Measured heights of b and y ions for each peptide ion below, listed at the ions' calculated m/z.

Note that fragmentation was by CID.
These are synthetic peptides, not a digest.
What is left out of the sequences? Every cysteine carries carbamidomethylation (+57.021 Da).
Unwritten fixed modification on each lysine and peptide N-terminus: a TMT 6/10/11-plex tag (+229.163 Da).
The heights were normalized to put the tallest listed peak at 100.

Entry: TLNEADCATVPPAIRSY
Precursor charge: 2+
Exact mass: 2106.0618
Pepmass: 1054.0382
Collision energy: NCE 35
mz,Intensity,label
331.2179,2.0,b1
444.3019,4.0,b2
538.2984,2.0,y4
558.3448,6.0,b3
617.8161,2.0,y11²⁺
687.3875,10.0,b4
706.3882,3.0,y6
758.4246,9.0,b5
775.3694,3.0,y14²⁺
803.4410,100.0,y7
873.4515,50.0,b6
888.9329,2.0,y16²⁺
902.5094,9.0,y8
919.9852,12.0,b15²⁺
963.5013,6.0,b16²⁺
1003.5571,4.0,y9
1033.4822,11.0,b7
1074.5942,5.0,y10
1104.5193,11.0,b8
1205.5670,15.0,b9
1234.6249,33.0,y11
1304.6354,41.0,b10
1349.6519,4.0,y12
1420.6890,6.0,y13
1549.7316,2.0,y14
1663.7744,4.0,y15
1776.8585,2.0,y16

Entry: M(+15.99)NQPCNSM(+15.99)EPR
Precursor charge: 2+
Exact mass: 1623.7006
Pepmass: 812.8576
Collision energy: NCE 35
mz,Intensity,label
272.1717,4.0,y2
619.3071,5.0,b3
635.2817,7.0,y5
716.3599,4.0,b4
749.3246,100.0,y6
1006.4081,4.0,y8
1134.4667,6.0,y9
1248.5095,1.0,y10
1353.5435,2.0,b9

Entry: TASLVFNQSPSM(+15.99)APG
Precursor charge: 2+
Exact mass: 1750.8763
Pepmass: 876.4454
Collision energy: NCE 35
mz,Intensity,label
331.2179,1.0,b1
391.1646,1.0,y4
402.2550,4.0,b2
489.2870,3.0,b3
575.2494,34.0,y6
602.3711,10.0,b4
662.2814,26.0,y7
701.4395,46.0,b5
790.3400,100.0,y8
848.5079,43.0,b6
904.3829,17.0,y9
962.5508,15.0,b7
1051.4513,24.0,y10
1090.6094,52.0,b8
1150.5198,5.0,y11
1177.6415,81.0,b9
1263.6038,2.0,y12
1350.6359,2.0,y13
1361.7262,2.0,b11
1508.7616,16.0,b12
1579.7987,39.0,b13

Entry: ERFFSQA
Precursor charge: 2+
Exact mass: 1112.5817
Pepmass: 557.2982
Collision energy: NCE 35
mz,Intensity,label
218.1135,3.0,y2
305.1456,3.0,y3
359.2128,10.6,b1
405.2290,9.1,b4²⁺
448.7450,15.1,b5²⁺
512.7743,100.0,b6²⁺
515.3139,7.6,b2
662.3823,3.0,b3
755.3835,12.1,y6
809.4507,4.5,b4
896.4828,4.5,b5

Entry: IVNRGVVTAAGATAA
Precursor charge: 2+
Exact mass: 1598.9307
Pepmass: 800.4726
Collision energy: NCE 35
mz,Intensity,label
442.3227,4.3,b2
534.8400,4.3,b8²⁺
556.3656,4.3,b3
570.3585,13.0,b9²⁺
605.8771,17.4,b10²⁺
634.3878,30.4,b11²⁺
669.9064,100.0,b12²⁺
712.4667,13.0,b4
720.4302,69.6,b13²⁺
732.3887,4.3,y9
755.9488,87.0,b14²⁺
769.4882,56.5,b5
868.5566,8.7,b6
967.6250,8.7,b7
1139.7098,4.3,b9
1210.7469,8.7,b10
1257.6909,4.3,y14
1338.8055,4.3,b12

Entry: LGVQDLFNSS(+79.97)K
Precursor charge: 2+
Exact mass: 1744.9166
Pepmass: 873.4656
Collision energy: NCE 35
mz,Intensity,label
343.2543,32.0,b1
376.2757,44.0,y1
400.2757,9.0,b2
446.2124,1.0,y5²⁺
499.3441,17.0,b3
502.7544,2.0,y6²⁺
543.2741,4.0,y2
560.2679,2.0,y7²⁺
624.2972,3.0,y8²⁺
627.4027,59.0,b4
630.3062,6.0,y3
673.8314,3.0,y9²⁺
702.3421,4.0,y10²⁺
742.4297,100.0,b5
744.3491,9.0,y4
855.5137,82.0,b6
891.4175,7.0,y5
1002.5822,17.0,b7
1004.5015,32.0,y6
1116.6251,22.0,b8
1119.5284,6.0,y7
1203.6571,7.0,b9
1346.6555,2.0,y9
1370.6555,6.0,b10
1403.6769,7.0,y10

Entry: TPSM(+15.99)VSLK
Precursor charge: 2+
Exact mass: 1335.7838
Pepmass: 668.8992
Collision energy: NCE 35
mz,Intensity,label
331.2179,100.0,b1
376.2757,25.0,y1
576.3918,25.0,y3
1006.5804,100.0,y7

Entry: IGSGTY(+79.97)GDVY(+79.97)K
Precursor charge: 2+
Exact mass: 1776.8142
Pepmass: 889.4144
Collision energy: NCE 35
mz,Intensity,label
343.2543,24.0,b1
376.2757,28.0,y1
400.2757,20.0,b2
445.7148,1.0,y5²⁺
487.3078,21.0,b3
544.3292,11.0,b4
617.7534,3.0,y7²⁺
619.3054,23.0,y2
645.3769,9.0,b5
646.2642,2.0,y8²⁺
718.3738,100.0,y3
833.4008,15.0,y4
945.4280,6.0,b7
1060.4550,63.0,b8
1133.4519,9.0,y6
1159.5234,14.0,b9
1234.4995,10.0,y7
1291.5210,17.0,y8
1378.5531,11.0,y9
1402.5531,15.0,b10
1435.5745,21.0,y10

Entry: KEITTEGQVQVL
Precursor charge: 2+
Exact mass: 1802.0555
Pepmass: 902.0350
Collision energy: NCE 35
mz,Intensity,label
580.8500,4.0,b6²⁺
587.4281,1.0,b1
609.3607,1.0,b7²⁺
673.3900,25.0,b8²⁺
716.4707,2.0,b2
722.9242,23.0,b9²⁺
786.9535,100.0,b10²⁺
829.5547,3.0,b3
836.4877,78.0,b11²⁺
930.6024,2.0,b4
1031.6501,2.0,b5
1160.6927,5.0,b6
1217.7142,1.0,b7
1345.7727,5.0,b8
1444.8412,6.0,b9

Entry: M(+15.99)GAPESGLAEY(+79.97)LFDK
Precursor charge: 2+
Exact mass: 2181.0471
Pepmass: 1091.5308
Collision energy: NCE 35
mz,Intensity,label
376.2757,7.0,y1
377.2056,1.0,b1
491.3027,1.0,y2
505.2642,3.0,b3
638.3711,1.0,y3
731.3596,2.0,b5
751.4551,1.0,y4
818.3916,1.0,b6
875.4130,1.0,b7
988.4971,3.0,b8
994.4848,3.0,y5
1059.5342,100.0,b9
1188.5768,1.0,b10
1194.5646,3.0,y7
1364.6700,2.0,y9
1451.7020,3.0,y10
1580.7446,1.0,y11
1677.7975,6.0,y12
1805.8560,1.0,y14
1806.7859,5.0,b14

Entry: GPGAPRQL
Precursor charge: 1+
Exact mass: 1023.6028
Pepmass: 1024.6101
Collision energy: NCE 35
mz,Intensity,label
287.1917,1.0,b1
441.2659,16.0,b3
512.3030,100.0,b4
513.3143,31.0,y4
584.3515,10.0,y5
609.3558,4.0,b5
641.3729,2.0,y6
738.4257,25.0,y7
765.4569,69.0,b6
893.5154,40.0,b7

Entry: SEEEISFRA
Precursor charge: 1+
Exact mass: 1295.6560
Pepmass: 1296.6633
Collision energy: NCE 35
mz,Intensity,label
393.2245,2.0,y3
446.2448,13.0,b2
480.2565,6.0,y4
575.2874,30.0,b3
593.3406,52.0,y5
704.3300,85.0,b4
722.3832,62.0,y6
817.4141,65.0,b5
851.4258,85.0,y7
904.4461,44.0,b6
980.4683,9.0,y8
1051.5145,26.0,b7
1207.6156,100.0,b8

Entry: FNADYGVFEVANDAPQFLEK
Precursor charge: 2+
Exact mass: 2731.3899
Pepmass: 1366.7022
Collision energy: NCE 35
mz,Intensity,label
491.2816,5.0,b2
505.3183,7.0,y2
562.3187,4.0,b3
618.4024,3.0,y3
677.3456,41.0,b4
765.4708,15.0,y4
840.4089,15.0,b5
893.5294,5.0,y5
897.4304,15.0,b6
990.5822,58.0,y6
996.4988,25.0,b7
1061.6193,100.0,y7
1143.5673,15.0,b8
1176.6462,11.0,y8
1178.5865,1.0,y19²⁺
1272.6099,37.0,b9
1290.6891,13.0,y9
1371.6782,7.0,b10
1442.7153,15.0,b11
1460.7947,11.0,y11
1556.7583,9.0,b12
1589.8373,10.0,y12
1671.7853,61.0,b13
1736.9056,15.0,y13
1742.8224,25.0,b14
1835.9741,2.0,y14
1892.9956,8.0,y15
1967.9337,3.0,b16